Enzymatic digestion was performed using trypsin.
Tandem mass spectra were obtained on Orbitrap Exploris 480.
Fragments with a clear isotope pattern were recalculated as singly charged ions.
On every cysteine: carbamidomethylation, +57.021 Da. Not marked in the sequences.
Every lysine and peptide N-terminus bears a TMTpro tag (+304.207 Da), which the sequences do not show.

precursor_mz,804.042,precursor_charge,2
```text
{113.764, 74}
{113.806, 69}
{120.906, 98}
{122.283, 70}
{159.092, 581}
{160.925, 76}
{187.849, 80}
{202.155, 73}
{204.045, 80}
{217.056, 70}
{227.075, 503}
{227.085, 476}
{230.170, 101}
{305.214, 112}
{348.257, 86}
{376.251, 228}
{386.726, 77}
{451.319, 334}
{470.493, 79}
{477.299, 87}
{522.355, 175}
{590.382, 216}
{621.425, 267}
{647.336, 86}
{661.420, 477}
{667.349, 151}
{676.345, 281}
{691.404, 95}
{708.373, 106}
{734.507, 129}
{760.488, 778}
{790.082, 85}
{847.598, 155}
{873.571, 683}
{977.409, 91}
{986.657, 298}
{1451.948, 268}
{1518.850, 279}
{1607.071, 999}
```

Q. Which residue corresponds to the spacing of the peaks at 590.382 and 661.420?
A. The separation is 71.038, consistent with alanine (A) at residue mass 71.037.

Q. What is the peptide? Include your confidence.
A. {"ATLAVIIVAK": "99%"}

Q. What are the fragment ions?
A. [(305.214, "intact tag"), (348.257, "a1"), (376.251, "b1"), (451.319, "y1"), (477.299, "b2"), (522.355, "y2"), (590.382, "b3"), (621.425, "y3"), (661.420, "b4"), (734.507, "y4"), (760.488, "b5"), (847.598, "y5"), (873.571, "b6"), (986.657, "b7"), (1607.071, "prec")]

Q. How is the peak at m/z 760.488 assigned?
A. That peak, m/z 760.488, is b5: the first 5 residues (ATLAV), charge 1+.

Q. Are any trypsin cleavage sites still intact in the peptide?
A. There are none.

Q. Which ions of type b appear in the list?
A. b1, b2, b3, b4, b5, b6 and b7.